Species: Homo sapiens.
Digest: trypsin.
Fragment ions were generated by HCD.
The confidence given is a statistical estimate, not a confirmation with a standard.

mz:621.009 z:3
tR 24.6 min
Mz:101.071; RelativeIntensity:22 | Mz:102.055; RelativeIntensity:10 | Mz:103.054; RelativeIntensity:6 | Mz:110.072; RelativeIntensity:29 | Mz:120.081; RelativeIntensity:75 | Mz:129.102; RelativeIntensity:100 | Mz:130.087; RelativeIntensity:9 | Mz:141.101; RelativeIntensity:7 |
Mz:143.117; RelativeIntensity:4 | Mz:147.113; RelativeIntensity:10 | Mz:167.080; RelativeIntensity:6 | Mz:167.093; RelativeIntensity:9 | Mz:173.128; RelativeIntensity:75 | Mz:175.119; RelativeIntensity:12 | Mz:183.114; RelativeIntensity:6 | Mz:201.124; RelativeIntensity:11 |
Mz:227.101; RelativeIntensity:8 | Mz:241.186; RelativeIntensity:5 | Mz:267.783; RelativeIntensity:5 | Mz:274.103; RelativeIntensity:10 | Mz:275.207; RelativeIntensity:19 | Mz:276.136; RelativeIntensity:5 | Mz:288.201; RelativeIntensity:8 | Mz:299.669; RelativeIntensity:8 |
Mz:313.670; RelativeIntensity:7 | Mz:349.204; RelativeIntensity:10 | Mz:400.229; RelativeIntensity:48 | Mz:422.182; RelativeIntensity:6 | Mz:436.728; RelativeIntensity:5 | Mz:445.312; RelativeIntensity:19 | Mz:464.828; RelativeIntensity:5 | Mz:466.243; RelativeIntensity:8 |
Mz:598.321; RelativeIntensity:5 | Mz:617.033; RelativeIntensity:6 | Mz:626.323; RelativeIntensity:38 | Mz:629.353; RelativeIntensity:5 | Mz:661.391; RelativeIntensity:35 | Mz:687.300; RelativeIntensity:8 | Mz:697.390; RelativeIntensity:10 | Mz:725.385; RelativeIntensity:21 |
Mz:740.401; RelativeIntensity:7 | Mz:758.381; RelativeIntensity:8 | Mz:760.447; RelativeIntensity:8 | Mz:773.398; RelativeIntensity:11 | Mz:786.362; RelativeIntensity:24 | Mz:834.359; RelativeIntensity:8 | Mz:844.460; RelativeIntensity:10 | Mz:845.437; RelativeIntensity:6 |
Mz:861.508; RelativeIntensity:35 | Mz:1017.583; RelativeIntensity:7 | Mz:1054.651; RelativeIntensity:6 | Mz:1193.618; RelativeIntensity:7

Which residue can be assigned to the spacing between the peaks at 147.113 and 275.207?
Observed 128.094, residue mass 128.095, matched to lysine (K).

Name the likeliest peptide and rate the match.
- RKDPEVFQTVSEGLKK 99%

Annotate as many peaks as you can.
ion	m/z
Q immonium	101.071
E immonium	102.055
F immonium	120.081
y1-H2O	129.102
y1-NH3	130.087
y1	147.113
TV-CO internal	173.128
TV-H2O internal	183.114
TV internal	201.124
PE internal	227.101
SEG internal	274.103
y2	275.207
b5^2	313.670
b3	400.229
b7^2	436.728
y4	445.312
b5	626.323
y6	661.391
b6	725.385
y7	760.447
y15-NH3^2	844.460
y8	861.508

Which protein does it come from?
EH domain-containing protein 3 (EHD3, Q9NZN3), residues 12 to 27.

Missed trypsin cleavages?
Missed sites: 3, after R1, K2 and K15.

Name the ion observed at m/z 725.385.
Ion: b6. m/z: 725.385. Corresponds to the first 6 residues (RKDPEV), charge 1+.

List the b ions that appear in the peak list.
b3, b5, b6 and b7.